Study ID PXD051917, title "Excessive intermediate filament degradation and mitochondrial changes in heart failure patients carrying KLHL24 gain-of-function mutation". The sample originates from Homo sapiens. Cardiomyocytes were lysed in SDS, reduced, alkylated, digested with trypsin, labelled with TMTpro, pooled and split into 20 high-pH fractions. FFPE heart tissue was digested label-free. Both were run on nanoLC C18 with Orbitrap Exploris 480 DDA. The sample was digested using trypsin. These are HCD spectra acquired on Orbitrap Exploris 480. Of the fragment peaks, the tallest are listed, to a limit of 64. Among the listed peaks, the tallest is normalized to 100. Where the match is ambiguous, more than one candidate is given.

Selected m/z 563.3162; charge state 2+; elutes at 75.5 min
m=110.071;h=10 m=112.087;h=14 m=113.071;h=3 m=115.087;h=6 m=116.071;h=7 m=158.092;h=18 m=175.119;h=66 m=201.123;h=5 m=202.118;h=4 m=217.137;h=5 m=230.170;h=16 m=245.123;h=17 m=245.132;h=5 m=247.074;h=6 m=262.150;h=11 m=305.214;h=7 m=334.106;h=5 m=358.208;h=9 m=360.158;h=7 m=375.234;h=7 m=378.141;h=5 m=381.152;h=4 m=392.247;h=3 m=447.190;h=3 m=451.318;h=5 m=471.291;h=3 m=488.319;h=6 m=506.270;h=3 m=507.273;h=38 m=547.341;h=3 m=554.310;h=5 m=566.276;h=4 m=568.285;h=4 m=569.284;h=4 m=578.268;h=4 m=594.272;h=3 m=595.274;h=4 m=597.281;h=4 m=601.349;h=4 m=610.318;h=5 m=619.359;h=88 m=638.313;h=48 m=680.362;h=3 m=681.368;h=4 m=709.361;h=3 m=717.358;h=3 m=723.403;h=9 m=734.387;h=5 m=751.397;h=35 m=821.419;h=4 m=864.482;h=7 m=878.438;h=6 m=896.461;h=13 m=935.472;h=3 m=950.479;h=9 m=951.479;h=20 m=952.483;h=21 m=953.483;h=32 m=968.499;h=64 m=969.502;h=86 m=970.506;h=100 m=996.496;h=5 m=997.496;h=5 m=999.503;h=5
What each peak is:
m/z 175.12: y1+
m/z 262.15: y2+
m/z 375.23: y3+
m/z 488.32: y4+
m/z 619.36: y5+
m/z 734.39: y6+
m/z 392.25: b1+
m/z 507.27: b2+
m/z 638.31: b3+
m/z 751.40: b4+
m/z 864.48: b5+
m/z 158.09: y1-NH3+
m/z 245.12: y2-NH3+
m/z 358.21: y3-NH3+
m/z 471.29: y4-NH3+
m/z 601.35: y5-H2O+
m/z 717.36: y6-NH3+
m/z 610.32: a3+
m/z 723.40: a4+
m/z 554.31: p-H2O++
m/z 201.12: int. LS
m/z 217.14: int. ML-CO
m/z 245.13: int. ML
m/z 247.07: int. DM
m/z 360.16: int. DML
m/z 112.09: imm(R-NH3)
m/z 305.21: cleaved tag
Potential peptides:
1. (+304.21)-SDMLLSR, 99%
Modifications: a TMTpro tag on the N-terminus; Chemical formula: C41[13C]7H85N11[15N]2O15S; Calculated mass: 1124.6184 Da; Mass error: -0.5 ppm; Share of listed intensity explained: 48%; Bond coverage: 6 of 6; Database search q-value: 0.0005; Protein: Protein NipSnap homolog 2 (NIPSNAP2, O75323); Protein positions: 158-164; Species: Homo sapiens; Observed mass: 1124.618 Da; Residues whose order the peaks leave open: none